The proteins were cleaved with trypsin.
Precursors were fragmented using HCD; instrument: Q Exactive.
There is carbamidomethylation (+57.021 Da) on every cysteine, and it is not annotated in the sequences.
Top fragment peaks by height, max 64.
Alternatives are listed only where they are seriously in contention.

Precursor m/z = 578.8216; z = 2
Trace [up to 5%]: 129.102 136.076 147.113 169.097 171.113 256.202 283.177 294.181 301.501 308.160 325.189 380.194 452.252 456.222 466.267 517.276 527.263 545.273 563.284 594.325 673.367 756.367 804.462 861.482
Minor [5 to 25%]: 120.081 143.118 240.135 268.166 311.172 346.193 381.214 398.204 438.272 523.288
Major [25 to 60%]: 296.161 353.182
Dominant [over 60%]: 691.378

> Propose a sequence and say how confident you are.
[Gln->pyro-Glu]-QALGIPAAASFK
Reliability: 0.99
Other candidates: none found

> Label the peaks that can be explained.
120.081 is imm. F; 129.102 is y1-H2O; 143.118 is int. LG-CO; 147.113 is y1; 169.097 is int. PA; 171.113 is int. LG; 240.135 is int. PAA; 268.166 is a3; 294.181 is y2; 296.161 is b3; 311.172 is int. PAAA; 325.189 is a4; 346.193 is y7++; 353.182 is b4; 381.214 is y3; 398.204 is int. PAAAS; 438.272 is a5; 452.252 is y4; 466.267 is b5; 523.288 is y5; 545.273 is int. PAAASF; 594.325 is y6; 673.367 is y7-H2O; 691.378 is y7; 804.462 is y8; 861.482 is y9

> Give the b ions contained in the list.
b3, b4 and b5.

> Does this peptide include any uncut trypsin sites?
No missed sites.

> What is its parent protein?
Bifunctional purine biosynthesis protein ATIC (ATIC, P31335, Gallus gallus), residues 256 to 267; the same sequence is also encoded elsewhere (other genes: 1).